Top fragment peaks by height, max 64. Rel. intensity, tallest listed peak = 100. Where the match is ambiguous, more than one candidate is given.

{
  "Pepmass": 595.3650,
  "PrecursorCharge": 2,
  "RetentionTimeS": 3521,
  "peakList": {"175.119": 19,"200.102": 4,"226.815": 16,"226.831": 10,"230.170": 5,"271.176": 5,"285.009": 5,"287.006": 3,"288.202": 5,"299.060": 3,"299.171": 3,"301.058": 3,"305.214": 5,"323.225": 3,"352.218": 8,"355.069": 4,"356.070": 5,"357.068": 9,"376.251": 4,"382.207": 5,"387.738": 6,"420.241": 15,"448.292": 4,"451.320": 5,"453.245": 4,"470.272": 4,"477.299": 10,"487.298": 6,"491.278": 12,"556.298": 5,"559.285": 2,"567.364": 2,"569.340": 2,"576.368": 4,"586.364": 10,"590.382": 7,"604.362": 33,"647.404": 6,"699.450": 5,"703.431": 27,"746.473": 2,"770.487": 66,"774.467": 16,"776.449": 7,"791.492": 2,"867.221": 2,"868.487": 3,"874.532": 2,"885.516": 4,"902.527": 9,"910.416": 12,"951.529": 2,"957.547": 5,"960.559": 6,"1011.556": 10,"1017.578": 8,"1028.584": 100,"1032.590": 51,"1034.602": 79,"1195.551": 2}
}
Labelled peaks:
* 770.487 = y7
* 604.362 = b3
* 703.431 = b4
* 175.119 = y1
* 774.467 = b5
* 420.241 = b1
* 491.278 = b2
* 586.364 = y5
* 902.527 = b6
* 487.298 = y4
* 271.176 = y2-NH3
* 288.202 = y2
* 305.214 = cleaved tag
* 699.450 = y6
* 470.272 = y4-NH3
* 576.368 = a3
* 299.171 = int. VAQ
* 569.340 = y5-NH3
* 746.473 = a5
* 874.532 = a6
Call: [TMTpro]-DAIVAQLR - 99%
Mods: a TMTpro tag on the N-terminus
Molecular formula: C46[13C]7H93N13[15N]2O15
Error: +0.3 ppm
Matched intensity: 37%
Bonds covered: 7 of 7
Observed mass: 1188.715 Da

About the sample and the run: The protease here was trypsin. The mass spectrometer used for acquisition was Orbitrap Fusion Lumos.